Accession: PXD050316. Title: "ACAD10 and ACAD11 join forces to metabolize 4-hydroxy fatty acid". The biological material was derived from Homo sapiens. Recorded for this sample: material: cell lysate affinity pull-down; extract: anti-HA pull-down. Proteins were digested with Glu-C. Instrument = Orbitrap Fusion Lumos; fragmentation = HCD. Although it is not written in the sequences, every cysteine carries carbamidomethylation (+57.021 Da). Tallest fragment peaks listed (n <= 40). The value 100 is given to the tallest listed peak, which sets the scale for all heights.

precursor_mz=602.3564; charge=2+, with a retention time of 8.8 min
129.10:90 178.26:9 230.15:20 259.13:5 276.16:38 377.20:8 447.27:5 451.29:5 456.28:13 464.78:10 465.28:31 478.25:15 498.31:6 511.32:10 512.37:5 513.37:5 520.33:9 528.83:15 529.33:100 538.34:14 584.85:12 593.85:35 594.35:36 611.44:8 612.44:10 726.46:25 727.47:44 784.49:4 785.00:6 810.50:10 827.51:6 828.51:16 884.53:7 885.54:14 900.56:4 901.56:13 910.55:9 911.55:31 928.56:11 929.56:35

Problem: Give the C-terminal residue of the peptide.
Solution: E, that is, glutamate.

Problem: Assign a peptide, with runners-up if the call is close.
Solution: RKKVVDTTKE [secure]

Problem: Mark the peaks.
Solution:
m/z 276.16: y2
m/z 726.46: b6
m/z 478.25: y4
m/z 528.83: b9(2+)
m/z 928.56: b8
m/z 464.78: b8(2+)
m/z 910.55: b8-H2O
m/z 377.20: y3
m/z 611.44: b5
m/z 827.51: b7
m/z 259.13: y2-NH3
m/z 512.37: b4
m/z 900.56: a8

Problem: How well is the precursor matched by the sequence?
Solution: From the calculated m/z, 602.3564, an error of 0.0 ppm follows.

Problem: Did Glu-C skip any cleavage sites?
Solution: No missed cleavages.

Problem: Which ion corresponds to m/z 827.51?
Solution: The ion observed at m/z 827.51 is b7. It represents the first 7 residues (RKKVVDT), charge 1+.